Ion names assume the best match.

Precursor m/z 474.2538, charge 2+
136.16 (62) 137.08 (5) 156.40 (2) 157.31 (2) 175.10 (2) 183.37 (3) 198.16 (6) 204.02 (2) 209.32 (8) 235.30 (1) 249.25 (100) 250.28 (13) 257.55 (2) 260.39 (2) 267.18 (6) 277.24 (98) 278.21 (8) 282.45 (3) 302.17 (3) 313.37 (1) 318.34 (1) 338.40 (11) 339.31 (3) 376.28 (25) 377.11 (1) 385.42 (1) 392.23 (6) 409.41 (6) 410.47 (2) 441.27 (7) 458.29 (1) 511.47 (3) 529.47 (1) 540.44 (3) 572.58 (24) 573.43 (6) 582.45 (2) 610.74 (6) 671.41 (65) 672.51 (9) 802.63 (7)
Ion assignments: y1 at 175.10, a2 at 249.25, b2 at 277.24, y2 at 338.40, b3 at 376.28, b3 13C at 377.11, y3 at 409.41, y3 13C at 410.47, a4 at 511.47, y4 at 572.58, y4 13C at 573.43, a5 at 582.45, y5 at 671.41, y5 13C at 672.51
Candidates, best first:
  YIVYAYR (almost certain)
Elemental formula: C47H66N10O11
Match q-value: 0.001
Protein match: Zona pellucida-binding protein 1 (Zpbp, Q62522)
Residues whose order the peaks leave open: Y1-I2

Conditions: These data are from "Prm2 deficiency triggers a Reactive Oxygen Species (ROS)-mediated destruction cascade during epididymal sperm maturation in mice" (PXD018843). Sample species: Mus musculus. For digestion, trypsin was used. Mass spectrometer: LTQ Orbitrap Elite. Fragmentation method: CID. Fragment m/z values are accurate only to about 0.5.